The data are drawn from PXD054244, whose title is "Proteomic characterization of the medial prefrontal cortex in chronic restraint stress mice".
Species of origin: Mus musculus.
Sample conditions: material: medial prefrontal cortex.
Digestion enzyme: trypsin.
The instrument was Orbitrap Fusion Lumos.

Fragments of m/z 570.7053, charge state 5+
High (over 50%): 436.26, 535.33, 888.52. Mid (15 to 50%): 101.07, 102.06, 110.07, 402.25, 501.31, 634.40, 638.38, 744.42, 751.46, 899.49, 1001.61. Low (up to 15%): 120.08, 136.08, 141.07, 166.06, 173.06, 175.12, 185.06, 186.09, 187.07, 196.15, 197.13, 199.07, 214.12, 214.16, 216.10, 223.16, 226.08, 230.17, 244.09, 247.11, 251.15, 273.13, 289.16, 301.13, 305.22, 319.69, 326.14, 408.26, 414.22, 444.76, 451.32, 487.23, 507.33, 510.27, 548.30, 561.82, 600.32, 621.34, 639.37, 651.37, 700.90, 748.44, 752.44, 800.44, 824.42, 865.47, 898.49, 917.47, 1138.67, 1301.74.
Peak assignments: 175.12 (y(1) +R) | 289.16 (y(3) +GG) | 402.25 (y(4) +L) | 501.31 (y(5) +V) | 638.38 (y(6) +H) | 319.69 (y(6)(2+)) | 751.46 (y(7) +L) | 888.52 (y(8) +H) | 444.76 (y(8)(2+)) | 1001.61 (y(9) +I) | 1138.67 (y(10) +H) | 1301.74 (y(11) +Y) | 651.37 (y(11)(2+)) | 700.90 (y(12)(2+) +V) | 744.42 (y(13)(2+) +S) | 865.47 (y(16)(2+) +GGQ) | 436.26 (b(1) +[TMTpro]-M) | 535.33 (b(2) +V) | 634.40 (b(3) +V) | 748.44 (b(4) +N) | 621.34 (y(6)-NH3) | 917.47 (b(6)-NH3) | 408.26 (a(1)) | 507.33 (a(2)) | 173.06 (internal-DG) | 186.09 (internal-GQ) | 187.07 (internal-EG) | 214.12 (internal-VN) | 216.10 (internal-QS) | 223.16 (internal-HI-CO) | 226.08 (internal-NE-H2O) | 244.09 (internal-NE) | 251.15 (internal-HI) | 273.13 (internal-YH-CO) | 301.13 (internal-YH) | 414.22 (internal-YHI) | 101.07 (immonium Q) | 102.06 (immonium E) | 110.07 (immonium H) | 136.08 (immonium Y) | 305.22 (cleaved tag)
Ranked matches: {"[TMTpro]-MVVNEGADGGQSVYHIHLHVLGGR": "high"}
Mods: a TMTpro tag on the N-terminus; Protein match: Adenosine 5'-monophosphoramidase HINT1 (Hint1, P70349); Protein positions: 96-119; Organism: Mus musculus